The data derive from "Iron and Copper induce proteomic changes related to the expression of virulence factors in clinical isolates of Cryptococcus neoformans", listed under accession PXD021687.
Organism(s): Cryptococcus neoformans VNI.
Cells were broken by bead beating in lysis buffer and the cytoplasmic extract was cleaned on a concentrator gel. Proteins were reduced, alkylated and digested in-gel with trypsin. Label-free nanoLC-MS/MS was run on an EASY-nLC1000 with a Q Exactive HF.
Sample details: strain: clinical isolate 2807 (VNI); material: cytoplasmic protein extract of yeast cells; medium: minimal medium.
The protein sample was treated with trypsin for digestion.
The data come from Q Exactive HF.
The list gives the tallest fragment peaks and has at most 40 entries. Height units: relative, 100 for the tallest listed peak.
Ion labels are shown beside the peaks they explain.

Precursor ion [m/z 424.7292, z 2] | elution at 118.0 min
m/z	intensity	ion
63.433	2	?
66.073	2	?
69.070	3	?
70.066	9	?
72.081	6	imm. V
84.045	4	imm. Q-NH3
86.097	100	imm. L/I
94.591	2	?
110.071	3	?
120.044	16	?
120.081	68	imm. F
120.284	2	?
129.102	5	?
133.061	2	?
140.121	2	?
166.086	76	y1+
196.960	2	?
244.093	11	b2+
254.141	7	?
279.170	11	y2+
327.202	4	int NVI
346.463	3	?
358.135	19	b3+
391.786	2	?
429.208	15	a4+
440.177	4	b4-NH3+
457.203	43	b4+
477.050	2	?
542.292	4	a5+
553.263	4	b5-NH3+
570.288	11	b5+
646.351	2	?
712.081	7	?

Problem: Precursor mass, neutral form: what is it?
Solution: First m/z − 1.00728, then × 2: 847.444 Da.

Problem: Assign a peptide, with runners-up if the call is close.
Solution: {"DQNVIIF": "high"}

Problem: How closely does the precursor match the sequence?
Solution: We calculate m/z 424.7293, so the error is -0.1 ppm.

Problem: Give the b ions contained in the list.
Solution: b2, b3, b4 and b5.